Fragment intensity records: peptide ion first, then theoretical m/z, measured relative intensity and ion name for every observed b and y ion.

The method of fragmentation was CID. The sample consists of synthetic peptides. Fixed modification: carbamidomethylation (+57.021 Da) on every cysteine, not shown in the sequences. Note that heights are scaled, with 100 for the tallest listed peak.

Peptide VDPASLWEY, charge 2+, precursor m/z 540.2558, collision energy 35
> 182.08(15) (y1)
> 215.10(1) (b2)
> 311.12(4) (y2)
> 312.16(1) (b3)
> 383.19(7) (b4)
> 470.22(13) (b5)
> 497.20(96) (y3)
> 583.31(100) (b6)
> 610.29(14) (y4)
> 697.32(8) (y5)
> 768.36(1) (y6)
> 769.39(10) (b7)
> 865.41(1) (y7)
> 898.43(21) (b8)
> 980.44(1) (y8)

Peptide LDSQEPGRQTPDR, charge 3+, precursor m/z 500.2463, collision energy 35
> 145.58(1) (y2 2+)
> 175.12(2) (y1)
> 194.10(1) (y3 2+)
> 229.12(10) (b2)
> 290.15(1) (y2)
> 308.66(1) (y5 2+)
> 316.15(1) (b3)
> 386.71(1) (y6 2+)
> 387.20(5) (y3)
> 415.22(1) (y7 2+)
> 442.22(2) (b8 2+)
> 444.21(2) (b4)
> 463.74(32) (y8 2+)
> 488.25(29) (y4)
> 506.25(1) (b9 2+)
> 528.27(15) (y9 2+)
> 556.77(3) (b10 2+)
> 573.25(4) (b5)
> 592.29(5) (y10 2+)
> 605.30(1) (b11 2+)
> 616.30(7) (y5)
> 635.81(100) (y11 2+)
> 662.81(1) (b12 2+)
> 670.30(1) (b6)
> 693.32(19) (y12 2+)
> 727.33(1) (b7)
> 772.41(1) (y6)
> 829.43(1) (y7)
> 883.43(1) (b8)
> 926.48(1) (y8)
> 1011.49(1) (b9)
> 1055.52(1) (y9)
> 1112.53(1) (b10)

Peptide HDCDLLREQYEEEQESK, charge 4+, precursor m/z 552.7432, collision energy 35
> 207.07(1) (b3 2+)
> 234.14(7) (y2)
> 246.13(3) (y4 2+)
> 253.09(2) (b2)
> 264.58(2) (b4 2+)
> 304.14(2) (b7 3+)
> 310.65(8) (y5 2+)
> 321.12(10) (b5 2+)
> 363.19(8) (y3)
> 375.17(8) (y6 2+)
> 377.66(8) (b6 2+)
> 389.85(4) (b9 3+)
> 413.12(3) (b3)
> 439.69(7) (y7 2+)
> 444.20(14) (b10 3+)
> 485.55(3) (y11 3+)
> 487.21(71) (b11 3+)
> 491.25(19) (y4)
> 520.23(9) (b8 2+)
> 521.22(21) (y8 2+)
> 523.25(6) (y12 3+)
> 528.15(16) (b4)
> 530.23(31) (b12 3+)
> 573.24(9) (b13 3+)
> 584.26(83) (b9 2+)
> 585.25(51) (y9 2+)
> 599.28(3) (y14 3+)
> 620.29(31) (y5)
> 641.23(16) (b5)
> 652.63(5) (y15 3+)
> 658.94(18) (b15 3+)
> 665.80(100) (b10 2+)
> 690.97(3) (y16 3+)
> 727.82(7) (y11 2+)
> 730.32(56) (b11 2+)
> 749.33(77) (y6)
> 754.32(2) (b6)
> 784.37(12) (y12 2+)
> 794.84(25) (b12 2+)
> 859.36(11) (b13 2+)
> 878.37(14) (y7)
> 898.42(1) (y14 2+)
> 910.42(1) (b7)
> 923.39(3) (b14 2+)
> 987.91(1) (b15 2+)
> 1035.95(1) (y16 2+)

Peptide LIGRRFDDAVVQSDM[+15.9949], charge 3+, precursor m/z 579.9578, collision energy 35
> 166.05(3) (y1)
> 227.18(1) (b2)
> 281.08(4) (y2)
> 284.20(1) (b3)
> 368.11(9) (y3)
> 372.24(1) (b6 2+)
> 429.75(3) (b7 2+)
> 487.26(4) (b8 2+)
> 496.17(10) (y4)
> 522.78(7) (b9 2+)
> 572.32(17) (b10 2+)
> 595.24(5) (y5)
> 596.40(4) (b5)
> 621.85(29) (b11 2+)
> 685.88(43) (b12 2+)
> 694.31(2) (y6)
> 729.40(21) (b13 2+)
> 743.47(2) (b6)
> 756.35(2) (y13 2+)
> 765.34(2) (y7)
> 786.91(100) (b14 2+)
> 858.49(1) (b7)
> 880.37(6) (y8)
> 973.52(1) (b8)
> 995.40(2) (y9)
> 1044.56(1) (b9)
> 1143.63(1) (b10)

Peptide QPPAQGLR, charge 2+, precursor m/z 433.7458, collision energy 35
> 175.12(26) (y1)
> 226.12(2) (b2)
> 237.15(1) (y4 2+)
> 288.20(4) (y2)
> 321.19(100) (y6 2+)
> 323.17(1) (b3)
> 345.22(87) (y3)
> 369.72(6) (y7 2+)
> 394.21(5) (b4)
> 473.28(24) (y4)
> 522.27(2) (b5)
> 544.32(6) (y5)
> 579.29(2) (b6)
> 641.37(19) (y6)
> 692.37(3) (b7)
> 738.43(1) (y7)